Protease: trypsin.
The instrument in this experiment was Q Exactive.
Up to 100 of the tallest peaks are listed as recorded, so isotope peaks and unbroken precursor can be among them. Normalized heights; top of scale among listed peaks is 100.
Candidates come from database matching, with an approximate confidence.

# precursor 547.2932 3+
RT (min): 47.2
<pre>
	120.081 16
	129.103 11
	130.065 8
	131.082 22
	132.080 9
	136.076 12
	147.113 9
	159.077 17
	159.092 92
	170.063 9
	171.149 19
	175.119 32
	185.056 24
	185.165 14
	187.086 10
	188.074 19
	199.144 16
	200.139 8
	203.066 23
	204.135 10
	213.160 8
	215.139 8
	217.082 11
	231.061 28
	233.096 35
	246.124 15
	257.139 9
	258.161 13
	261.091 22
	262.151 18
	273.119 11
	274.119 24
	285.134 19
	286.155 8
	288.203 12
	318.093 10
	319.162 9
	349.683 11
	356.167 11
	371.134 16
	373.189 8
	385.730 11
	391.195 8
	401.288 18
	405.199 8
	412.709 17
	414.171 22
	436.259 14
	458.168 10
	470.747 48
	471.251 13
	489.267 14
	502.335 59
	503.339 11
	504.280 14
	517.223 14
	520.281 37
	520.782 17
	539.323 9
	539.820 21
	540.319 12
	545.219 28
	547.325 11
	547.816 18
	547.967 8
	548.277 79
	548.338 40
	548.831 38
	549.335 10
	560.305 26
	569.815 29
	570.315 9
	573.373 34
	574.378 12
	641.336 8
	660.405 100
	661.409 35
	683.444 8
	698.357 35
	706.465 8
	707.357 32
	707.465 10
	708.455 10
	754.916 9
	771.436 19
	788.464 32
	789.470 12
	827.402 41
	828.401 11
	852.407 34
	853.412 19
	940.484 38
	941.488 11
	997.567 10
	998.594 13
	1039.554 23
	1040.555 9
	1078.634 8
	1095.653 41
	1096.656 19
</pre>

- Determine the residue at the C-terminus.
  Arginine, symbol R.

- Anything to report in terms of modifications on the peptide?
  Nope.

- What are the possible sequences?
  MEFHPPLQSATLIR (firm, 99%)

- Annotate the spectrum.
  120.081 immonium F; 175.119 y1; 233.096 a2; 261.091 b2; 288.203 y2; 385.730 y7-H2O 2+; 401.288 y3; 414.171 internal EFH; 436.259 internal PPLQ; 502.335 y4; 503.339 y4 isotope; 517.223 a4; 539.323 y10-H2O 2+; 539.820 y10-NH3 2+; 540.319 y10-NH3 2+ isotope; 545.219 b4; 573.373 y5; 574.378 y5 isotope; 660.405 y6; 661.409 y6 isotope; 754.916 y13 2+; 771.436 y7-NH3; 788.464 y7; 789.470 y7 isotope; 852.407 b7; 853.412 b7 isotope; 998.594 y9; 1078.634 y10-NH3; 1095.653 y10; 1096.656 y10 isotope
Apparently also in the isolation window: DDSWVVLEGHIESR, charge 3, m/z 547.93; its peaks: 231.061 b2; 262.151 y2; 318.093 b3; 391.195 y3; 504.280 y4; 641.336 y5; 698.357 y6; 827.402 y7; 940.484 y8; 1039.554 y9